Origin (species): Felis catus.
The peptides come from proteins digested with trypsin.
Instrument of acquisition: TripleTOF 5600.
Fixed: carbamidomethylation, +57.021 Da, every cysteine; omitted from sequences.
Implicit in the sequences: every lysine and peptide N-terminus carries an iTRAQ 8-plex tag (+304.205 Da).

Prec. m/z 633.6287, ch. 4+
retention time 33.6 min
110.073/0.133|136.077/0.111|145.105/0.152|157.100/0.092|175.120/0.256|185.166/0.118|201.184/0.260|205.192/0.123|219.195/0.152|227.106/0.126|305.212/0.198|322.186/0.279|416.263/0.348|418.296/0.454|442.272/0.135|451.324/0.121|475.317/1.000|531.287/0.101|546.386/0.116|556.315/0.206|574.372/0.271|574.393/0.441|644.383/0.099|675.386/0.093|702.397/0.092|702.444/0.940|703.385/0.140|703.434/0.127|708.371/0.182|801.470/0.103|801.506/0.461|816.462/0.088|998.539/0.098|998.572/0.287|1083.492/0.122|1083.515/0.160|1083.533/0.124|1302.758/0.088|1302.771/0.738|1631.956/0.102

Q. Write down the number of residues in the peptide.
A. Peptide length = 17 residues.

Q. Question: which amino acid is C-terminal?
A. Arginine, R.

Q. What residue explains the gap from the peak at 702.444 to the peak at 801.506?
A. gap=99.062; residue=valine (V); residue mass=99.068

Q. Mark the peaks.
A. 175.120 = y_1, 416.263 = y_3, 531.287 = y_4, 644.383 = y_5, 1302.771 = y_8, 1631.956 = y_11, 816.462 = y_11^2, 418.296 = b_1, 475.317 = b_2, 574.393 = b_3, 702.444 = b_4, 801.506 = b_5, 546.386 = a_3, 305.212 = tag ion

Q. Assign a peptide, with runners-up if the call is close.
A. {"LGVQVVITDPEKLDQIR": "99%"}

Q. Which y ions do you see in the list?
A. y1, y3, y4, y5, y8 and y11.

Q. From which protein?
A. T-complex protein 1 subunit alpha (TCP1, A0ABI7Z4U7), residues 262 to 278.